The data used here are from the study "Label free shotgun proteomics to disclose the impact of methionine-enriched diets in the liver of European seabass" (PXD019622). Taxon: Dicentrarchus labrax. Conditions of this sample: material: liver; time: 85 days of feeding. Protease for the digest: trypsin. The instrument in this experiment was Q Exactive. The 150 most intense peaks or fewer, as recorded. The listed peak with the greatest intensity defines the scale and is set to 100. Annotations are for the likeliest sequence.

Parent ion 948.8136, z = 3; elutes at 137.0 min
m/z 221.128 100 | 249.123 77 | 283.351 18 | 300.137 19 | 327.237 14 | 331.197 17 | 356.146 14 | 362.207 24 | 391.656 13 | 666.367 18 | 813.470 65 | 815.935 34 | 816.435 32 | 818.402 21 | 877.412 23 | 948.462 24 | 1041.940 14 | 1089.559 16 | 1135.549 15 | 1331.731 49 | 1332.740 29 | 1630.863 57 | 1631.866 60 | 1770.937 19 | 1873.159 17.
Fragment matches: 221.128 a2, 249.123 b2, 813.470 y7, 1631.866 y15 13C, 1630.863 y15, 1331.731 y12, 815.935 y15^2+, 816.435 y15^2+ 13C, 1332.740 y12 13C, 362.207 b3, 300.137 internal PAM, 666.367 y12^2+, 356.146 internal PEE
Best match: TFITSDFMTGIPAMPGNHIPEEVVLK
Conf.: tentative
Neutral mass: 2843.419 Da